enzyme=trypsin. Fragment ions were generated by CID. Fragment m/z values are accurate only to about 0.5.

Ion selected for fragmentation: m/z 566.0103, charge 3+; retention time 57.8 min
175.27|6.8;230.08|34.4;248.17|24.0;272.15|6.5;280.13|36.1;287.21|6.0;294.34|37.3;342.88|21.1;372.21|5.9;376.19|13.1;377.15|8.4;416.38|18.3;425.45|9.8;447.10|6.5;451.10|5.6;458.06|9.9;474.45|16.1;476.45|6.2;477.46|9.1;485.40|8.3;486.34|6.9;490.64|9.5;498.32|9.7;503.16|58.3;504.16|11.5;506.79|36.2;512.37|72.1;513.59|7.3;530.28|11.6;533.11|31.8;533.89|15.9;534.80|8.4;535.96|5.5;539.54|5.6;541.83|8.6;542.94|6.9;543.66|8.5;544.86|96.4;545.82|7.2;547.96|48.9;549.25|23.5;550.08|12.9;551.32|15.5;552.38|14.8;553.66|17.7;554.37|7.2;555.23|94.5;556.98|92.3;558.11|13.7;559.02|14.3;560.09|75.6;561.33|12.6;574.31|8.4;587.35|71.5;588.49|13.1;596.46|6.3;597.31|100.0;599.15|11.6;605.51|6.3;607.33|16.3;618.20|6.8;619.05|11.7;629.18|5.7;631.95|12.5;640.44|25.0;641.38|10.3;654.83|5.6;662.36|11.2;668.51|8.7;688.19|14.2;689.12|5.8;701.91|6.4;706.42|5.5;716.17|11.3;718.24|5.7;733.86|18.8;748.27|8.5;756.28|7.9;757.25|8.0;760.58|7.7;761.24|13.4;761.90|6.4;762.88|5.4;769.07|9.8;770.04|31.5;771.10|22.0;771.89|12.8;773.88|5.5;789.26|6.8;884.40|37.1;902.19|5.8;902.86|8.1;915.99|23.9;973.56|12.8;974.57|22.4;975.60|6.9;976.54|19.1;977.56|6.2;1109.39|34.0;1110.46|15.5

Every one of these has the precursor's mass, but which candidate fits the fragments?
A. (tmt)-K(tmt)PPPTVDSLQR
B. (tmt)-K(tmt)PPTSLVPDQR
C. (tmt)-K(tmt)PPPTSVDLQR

Answer: A
Totals of matched b and y ions: 16 for A, 11 for B and 13 for C.

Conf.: almost certain
Marked peaks:
294.34	b1^2
342.88	b2^2
458.06	y8^2
490.64	b5^2
503.16	y4
504.16	y4+i
506.79	y9^2
555.23	y10^2
560.09	parent-18^3
587.35	b1
588.49	b1+i
597.31	b7^2
618.20	y5
631.95	b8-18^2
761.24	b10^2
1109.39	y10
1110.46	y10+i